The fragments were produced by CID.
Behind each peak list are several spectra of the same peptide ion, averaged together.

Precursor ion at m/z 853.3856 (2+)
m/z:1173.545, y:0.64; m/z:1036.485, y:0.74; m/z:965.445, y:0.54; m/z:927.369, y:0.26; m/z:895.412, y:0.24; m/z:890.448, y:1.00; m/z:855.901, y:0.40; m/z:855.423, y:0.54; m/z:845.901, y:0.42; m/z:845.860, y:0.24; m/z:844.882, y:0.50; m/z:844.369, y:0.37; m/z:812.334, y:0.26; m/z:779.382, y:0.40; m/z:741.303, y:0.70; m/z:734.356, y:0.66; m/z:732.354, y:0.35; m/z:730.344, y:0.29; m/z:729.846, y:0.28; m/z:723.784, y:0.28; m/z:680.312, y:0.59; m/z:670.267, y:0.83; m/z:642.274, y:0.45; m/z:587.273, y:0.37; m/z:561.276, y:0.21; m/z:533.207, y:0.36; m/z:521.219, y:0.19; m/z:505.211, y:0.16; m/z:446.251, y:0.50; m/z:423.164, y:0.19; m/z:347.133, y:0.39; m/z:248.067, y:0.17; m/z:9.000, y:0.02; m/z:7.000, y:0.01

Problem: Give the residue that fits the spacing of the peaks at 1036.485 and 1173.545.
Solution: Measured gap 137.060 versus residue mass 137.059: a match to histidine (H).

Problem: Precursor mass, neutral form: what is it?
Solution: Result 1704.757 Da; calc: (m/z − 1.00728) × 2.

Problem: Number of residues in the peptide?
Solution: Length: 15 residues.

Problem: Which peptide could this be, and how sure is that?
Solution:
- SC(+57.02)VWHAADFADGELK [firm]

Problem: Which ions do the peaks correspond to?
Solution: 248.067 (b2); 347.133 (b3); 446.251 (y4); 505.211 (a4); 533.207 (b4); 561.276 (y5); 587.273 (y11 2+); 642.274 (a5); 670.267 (b5); 680.312 (y12 2+); 723.784 (b13 2+); 729.846 (y13 2+); 730.344 (y13 2+ isotope); 741.303 (b6); 779.382 (y7); 812.334 (b7); 844.369 (parent-H2O 2+); 844.882 (parent-H2O 2+ isotope); 927.369 (b8); 965.445 (y9); 1036.485 (y10); 1173.545 (y11)

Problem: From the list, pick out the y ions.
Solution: y4, y5, y7, y9, y10, y11, y12 and y13.

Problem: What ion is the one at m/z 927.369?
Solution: That peak, m/z 927.369, is b8: the first 8 residues (SCVWHAAD), charge 1+.

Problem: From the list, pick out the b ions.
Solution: b2, b3, b4, b5, b6, b7, b8 and b13.